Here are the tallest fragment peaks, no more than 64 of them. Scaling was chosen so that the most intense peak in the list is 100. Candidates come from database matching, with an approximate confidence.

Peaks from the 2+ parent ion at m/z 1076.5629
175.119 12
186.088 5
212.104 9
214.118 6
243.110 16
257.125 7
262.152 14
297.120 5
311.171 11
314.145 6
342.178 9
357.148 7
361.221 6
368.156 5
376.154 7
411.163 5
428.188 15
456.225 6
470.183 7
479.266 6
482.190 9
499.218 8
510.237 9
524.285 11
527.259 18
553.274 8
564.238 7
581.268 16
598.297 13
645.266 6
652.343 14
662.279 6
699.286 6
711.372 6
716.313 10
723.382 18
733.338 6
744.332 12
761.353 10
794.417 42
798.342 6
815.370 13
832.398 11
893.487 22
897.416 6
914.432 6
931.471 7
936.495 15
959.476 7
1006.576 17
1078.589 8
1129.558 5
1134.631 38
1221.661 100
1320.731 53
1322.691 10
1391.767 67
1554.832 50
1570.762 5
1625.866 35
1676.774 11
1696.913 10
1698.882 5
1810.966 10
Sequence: VNQNAAYAVSGALVAAQYVSR
Posterior probability: 0.99
Chemical formula: C94H150N28O30
Mass error: +1.8 ppm
Explained intensity: 77%
Bond coverage: 18 of 20
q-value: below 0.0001
From protein: Uncharacterized protein (Esi_0209_0036, D7FQW4)
Organism: Ectocarpus siliculosus
Precursor neutral mass: 2151.111 Da
Fragment matches: 1221.661 y12, 1391.767 y14, 1320.731 y13, 1554.832 y15, 794.417 y7, 1134.631 y11, 1625.866 y16, 893.487 y8, 723.382 y6, 527.259 b5, 1006.576 y9, 243.110 int(NQ), 581.268 b6-NH3, 428.188 int(NQNA), 262.152 y2, 652.343 y5, 598.297 b6, 815.370 b8-NH3, 744.332 b7-NH3, 175.119 y1, 524.285 y4, 832.398 b8, 1696.913 y17, 761.353 b7, 1810.966 y18, 510.237 b5-NH3, 342.178 b3, 931.471 b9, 257.125 int(NAA), 314.145 int(QNA), 914.432 b9-NH3, 456.225 b4, 214.118 b2, 361.221 y3, 186.088 int(NA)

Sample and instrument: Organism: Ectocarpus siliculosus. Recorded for this sample: strain: Ec32; material: histones from isolated nuclei; extract: acid-extracted histones, SDS-PAGE gel band, protease digest. Proteins were subjected to digestion with trypsin. Tandem mass spectra were obtained on Q Exactive HF-X by means of HCD fragmentation.